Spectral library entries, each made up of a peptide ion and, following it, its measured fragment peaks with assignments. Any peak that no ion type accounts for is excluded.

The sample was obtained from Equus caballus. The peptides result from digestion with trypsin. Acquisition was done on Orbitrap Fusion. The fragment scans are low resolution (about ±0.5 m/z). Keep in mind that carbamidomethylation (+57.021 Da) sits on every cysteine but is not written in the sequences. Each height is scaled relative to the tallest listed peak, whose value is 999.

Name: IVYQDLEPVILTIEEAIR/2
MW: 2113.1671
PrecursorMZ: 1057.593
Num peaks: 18
579.26 110 y10++
619.23 95 b5
627.22 113 y11++
730.25 67 y6
748.33 63 y13++
831.41 184 y7
861.32 321 b7
862.34 78 b7 isotope
944.54 217 y8
951.63 119 y16++
1170.56 98 b10
1253.59 999 y11
1254.58 372 y11 isotope
1382.68 312 y12
1383.62 67 y12 isotope
1495.80 99 y13
1496.89 90 y13 isotope
1610.71 62 y14
Confidence in the match: confident, 99%